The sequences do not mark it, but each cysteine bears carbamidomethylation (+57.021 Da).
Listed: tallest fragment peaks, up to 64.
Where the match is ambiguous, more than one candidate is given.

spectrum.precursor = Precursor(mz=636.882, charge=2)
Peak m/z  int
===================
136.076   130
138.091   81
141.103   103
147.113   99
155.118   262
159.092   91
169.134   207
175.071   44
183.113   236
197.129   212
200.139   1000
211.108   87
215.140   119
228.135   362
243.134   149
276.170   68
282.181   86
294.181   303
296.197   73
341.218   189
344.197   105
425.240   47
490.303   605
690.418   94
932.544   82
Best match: NLLELSLPVFK - 99%
Elemental formula: C61H101N13O16
Calculated monoisotopic mass: 1271.7489 Da
Bond coverage: 6 of 10
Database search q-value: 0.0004
Neutral mass: 1271.749 Da
Fragment ions: 147.11 y1 | 169.13 internal PV-CO | 197.13 internal PV | 200.14 a2 | 211.11 b2-NH3 | 215.14 internal LE-CO | 228.14 b2 | 243.13 internal LE | 276.17 y2-H2O | 294.18 y2 | 341.22 b3 | 344.20 internal PVF | 490.30 y4 | 690.42 y6 | 932.54 y8

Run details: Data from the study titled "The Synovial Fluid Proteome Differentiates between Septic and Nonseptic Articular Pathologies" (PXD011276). The sample was taken from Equus caballus. The protein sample was treated with trypsin for digestion. Instrument for these spectra: Q Exactive.